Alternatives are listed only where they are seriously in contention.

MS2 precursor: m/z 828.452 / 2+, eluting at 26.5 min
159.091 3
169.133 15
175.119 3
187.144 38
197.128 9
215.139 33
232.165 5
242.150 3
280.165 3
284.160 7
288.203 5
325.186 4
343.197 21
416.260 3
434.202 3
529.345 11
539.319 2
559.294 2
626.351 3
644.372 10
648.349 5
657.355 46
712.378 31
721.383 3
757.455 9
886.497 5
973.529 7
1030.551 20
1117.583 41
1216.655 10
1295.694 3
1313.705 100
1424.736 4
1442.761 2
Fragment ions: 175.12 y1, 288.20 y2, 416.26 y3, 529.35 y4, 644.37 y5, 757.46 y6, 886.50 y7, 973.53 y8, 1030.55 y9, 1117.58 y10, 559.29 y10++, 1216.66 y11, 1313.71 y12, 657.36 y12++, 721.38 y13++, 215.14 b2, 343.20 b3, 539.32 b5, 626.35 b6, 1295.69 y12-H2O, 648.35 y12-H2O++, 1424.74 y13-NH3, 712.38 y13-H2O++, 197.13 b2-H2O, 325.19 b3-H2O, 187.14 a2, 242.15 int(LQ), 284.16 int(PVS)
Top candidate: TLQPVSGSEIDLQLR
Match confidence: very strong, 99%
PTMs: none; Molecular formula: C71H122N20O25; Calculated monoisotopic mass: 1654.8890 Da; Explained intensity: 93%; Cleavages seen: 13 of 14; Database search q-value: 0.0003; Residues the ladder does not order: T1-L2

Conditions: Experimental condition: material: biological traces on historical clothing; extract: SDS-PAGE single band, trypsin digest. The sample was digested using trypsin. The peptides were measured on Orbitrap Astral.